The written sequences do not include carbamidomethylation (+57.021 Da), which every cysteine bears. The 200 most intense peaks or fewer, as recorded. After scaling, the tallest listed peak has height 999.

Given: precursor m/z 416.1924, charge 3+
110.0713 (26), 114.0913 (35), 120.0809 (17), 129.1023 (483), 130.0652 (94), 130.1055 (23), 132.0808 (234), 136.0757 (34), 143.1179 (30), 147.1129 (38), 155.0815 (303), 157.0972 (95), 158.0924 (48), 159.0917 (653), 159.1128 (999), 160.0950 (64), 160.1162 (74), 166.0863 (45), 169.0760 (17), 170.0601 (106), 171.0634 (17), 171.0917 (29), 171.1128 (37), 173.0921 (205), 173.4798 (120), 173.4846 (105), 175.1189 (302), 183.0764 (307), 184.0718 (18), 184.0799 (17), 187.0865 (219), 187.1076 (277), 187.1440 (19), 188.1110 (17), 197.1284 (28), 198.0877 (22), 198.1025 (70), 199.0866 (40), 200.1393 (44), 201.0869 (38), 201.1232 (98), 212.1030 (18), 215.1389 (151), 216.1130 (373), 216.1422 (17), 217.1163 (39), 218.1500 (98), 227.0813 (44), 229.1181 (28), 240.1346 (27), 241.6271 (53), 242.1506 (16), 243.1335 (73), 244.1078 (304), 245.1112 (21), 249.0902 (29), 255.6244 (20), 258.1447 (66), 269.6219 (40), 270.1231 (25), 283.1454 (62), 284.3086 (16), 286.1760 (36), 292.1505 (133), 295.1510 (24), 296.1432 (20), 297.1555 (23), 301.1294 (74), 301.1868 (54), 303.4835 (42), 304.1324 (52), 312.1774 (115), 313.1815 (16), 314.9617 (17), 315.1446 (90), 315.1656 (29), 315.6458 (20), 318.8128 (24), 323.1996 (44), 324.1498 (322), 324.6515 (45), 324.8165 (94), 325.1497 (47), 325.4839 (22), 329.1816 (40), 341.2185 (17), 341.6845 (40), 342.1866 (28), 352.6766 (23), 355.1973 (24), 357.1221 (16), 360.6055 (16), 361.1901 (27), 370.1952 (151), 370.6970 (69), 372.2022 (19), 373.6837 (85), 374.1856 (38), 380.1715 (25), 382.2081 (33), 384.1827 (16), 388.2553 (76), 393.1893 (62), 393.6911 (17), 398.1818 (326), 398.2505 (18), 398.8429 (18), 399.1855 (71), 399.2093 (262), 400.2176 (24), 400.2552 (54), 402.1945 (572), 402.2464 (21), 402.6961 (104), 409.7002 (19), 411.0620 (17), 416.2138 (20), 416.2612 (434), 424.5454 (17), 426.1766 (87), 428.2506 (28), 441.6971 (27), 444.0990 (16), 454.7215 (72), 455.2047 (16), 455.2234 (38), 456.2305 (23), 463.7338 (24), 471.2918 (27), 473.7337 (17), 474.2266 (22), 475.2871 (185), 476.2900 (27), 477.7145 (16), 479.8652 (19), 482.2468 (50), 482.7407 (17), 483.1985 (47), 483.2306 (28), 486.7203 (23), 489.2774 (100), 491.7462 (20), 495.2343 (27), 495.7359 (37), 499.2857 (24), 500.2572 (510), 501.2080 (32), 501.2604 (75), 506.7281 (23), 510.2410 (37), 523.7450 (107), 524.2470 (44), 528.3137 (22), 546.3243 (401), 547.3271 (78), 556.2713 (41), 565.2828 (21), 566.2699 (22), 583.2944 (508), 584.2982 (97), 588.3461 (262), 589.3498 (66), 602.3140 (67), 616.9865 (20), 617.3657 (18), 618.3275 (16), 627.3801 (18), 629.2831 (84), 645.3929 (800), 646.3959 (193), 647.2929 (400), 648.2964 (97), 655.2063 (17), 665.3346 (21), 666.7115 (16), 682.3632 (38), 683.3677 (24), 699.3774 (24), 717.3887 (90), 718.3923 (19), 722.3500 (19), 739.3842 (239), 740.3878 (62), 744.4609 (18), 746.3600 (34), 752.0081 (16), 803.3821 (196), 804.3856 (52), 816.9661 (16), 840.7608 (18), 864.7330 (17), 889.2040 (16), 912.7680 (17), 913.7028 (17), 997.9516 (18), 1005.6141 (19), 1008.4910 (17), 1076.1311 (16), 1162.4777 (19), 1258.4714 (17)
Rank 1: EAGWGVM[Oxidation]TSHR
Assignment confidence: 99%
Error: -0.5 ppm; Matched intensity: 40%; Cleavages seen: 9 of 10; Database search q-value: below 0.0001
Assignments: {"159.09": "Imm-W", "402.19": "y7^2+", "500.26": "y4", "583.29": "y5-CH4SO", "647.29": "y5", "324.15": "y5^2+", "183.08": "b2-H2O", "175.12": "y1", "399.21": "y3", "739.38": "y7-CH4SO", "173.09": "a2", "803.38": "y7", "370.20": "y7-CH4SO^2+", "292.15": "y5-CH4SO^2+", "312.18": "y2", "523.75": "y9^2+", "402.70": "y7^2+ 13C", "584.30": "y5-CH4SO 13C", "648.30": "y5 13C", "315.14": "y5-H2O^2+", "426.18": "b4-H2O", "373.68": "y6^2+", "629.28": "y5-H2O", "501.26": "y4 13C", "301.13": "internal-GWG", "370.70": "y7-CH4SO^2+ 13C", "160.10": "Imm-W 13C", "740.39": "y7-CH4SO 13C", "393.19": "y7-H2O^2+", "241.63": "y4-H2O^2+", "804.39": "y7 13C", "304.13": "internal-GVM[Oxidation]", "482.25": "y4-H2O", "158.09": "y1-NH3", "483.20": "b5-H2O", "324.65": "y5^2+ 13C", "524.25": "y9^2+ 13C", "341.68": "y6-CH4SO^2+", "682.36": "y6-CH4SO", "201.09": "b2", "374.19": "y6^2+ 13C", "746.36": "y6", "501.21": "b5", "342.19": "y6-CH4SO^2+ 13C", "483.23": "y4-NH3", "495.23": "y8^2+", "110.07": "Imm-H", "683.37": "y6-CH4SO 13C", "295.15": "y2-NH3", "486.72": "y8-NH3^2+", "315.65": "y5-H2O^2+ 13C", "491.75": "y9-CH4SO^2+", "393.69": "y7-H2O^2+ 13C", "184.08": "b2-H2O 13C", "313.18": "y2 13C"}
Probable second peptide in the scan: SVVASGLAK (2+, m/z 416.25): y1 147.11, b2 187.11, y2 218.15, b3 286.18, y4 388.26, y5 475.29, y6 546.32, y7 645.39, y8 744.46

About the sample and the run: Organism: Chlamydomonas reinhardtii. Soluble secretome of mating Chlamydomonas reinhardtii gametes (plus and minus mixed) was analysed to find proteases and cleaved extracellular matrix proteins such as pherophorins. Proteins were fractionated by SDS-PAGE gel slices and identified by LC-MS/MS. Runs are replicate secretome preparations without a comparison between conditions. Proteins were proteolysed with trypsin. The instrument in this experiment was Orbitrap Fusion; ions were fragmented by HCD.